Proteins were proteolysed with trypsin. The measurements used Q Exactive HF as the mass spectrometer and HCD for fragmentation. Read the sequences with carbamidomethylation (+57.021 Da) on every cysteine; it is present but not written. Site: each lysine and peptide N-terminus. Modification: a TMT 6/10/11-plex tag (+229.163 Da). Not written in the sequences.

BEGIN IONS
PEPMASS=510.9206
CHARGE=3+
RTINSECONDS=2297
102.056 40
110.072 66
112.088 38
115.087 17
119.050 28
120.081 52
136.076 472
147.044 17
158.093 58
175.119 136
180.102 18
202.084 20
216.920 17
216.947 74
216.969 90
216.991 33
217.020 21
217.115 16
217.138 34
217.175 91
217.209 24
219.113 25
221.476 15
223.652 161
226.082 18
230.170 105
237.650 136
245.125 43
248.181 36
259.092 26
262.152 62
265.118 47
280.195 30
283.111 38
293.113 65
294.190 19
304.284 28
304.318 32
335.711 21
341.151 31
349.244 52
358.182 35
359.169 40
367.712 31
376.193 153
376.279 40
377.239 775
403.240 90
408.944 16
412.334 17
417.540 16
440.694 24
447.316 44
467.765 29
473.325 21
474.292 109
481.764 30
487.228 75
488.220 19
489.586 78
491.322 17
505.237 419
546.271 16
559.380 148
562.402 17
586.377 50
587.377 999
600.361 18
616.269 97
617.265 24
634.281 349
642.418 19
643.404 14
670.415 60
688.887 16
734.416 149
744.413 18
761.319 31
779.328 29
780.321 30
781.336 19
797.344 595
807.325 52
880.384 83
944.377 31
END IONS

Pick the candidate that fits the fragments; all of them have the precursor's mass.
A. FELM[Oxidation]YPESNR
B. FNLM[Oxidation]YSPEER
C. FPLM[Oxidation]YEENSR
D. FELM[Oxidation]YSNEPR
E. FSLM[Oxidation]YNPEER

C
b and y ion matches: 4 for A, 2 for B, 11 for C, 2 for D and 2 for E.

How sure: firm, 99%
Explained peaks: 587.38 b3+; 377.24 b1+; 797.34 y6+; 136.08 immonium Y; 505.24 y4+; 634.28 y5+; 376.19 y3+; 734.42 b4+; 559.38 a3+; 175.12 y1+; 474.29 b2+; 230.17 whole tag; 616.27 y5-H2O+; 880.38 y7-CH4SO+; 489.59 parent-CH4SO+++; 487.23 y4-H2O+; 293.11 internal-YE; 262.15 y2+; 670.42 b4-CH4SO+; 158.09 y1-NH3+; 120.08 immonium F; 349.24 a1+; 265.12 internal-YE-CO; 245.13 y2-NH3+; 102.06 immonium E; 359.17 y3-NH3+; 112.09 immonium R-NH3; 358.18 y3-H2O+; 944.38 y7+; 780.32 y6-NH3+; 779.33 y6-H2O+; 259.09 internal-EE; 202.08 internal-NS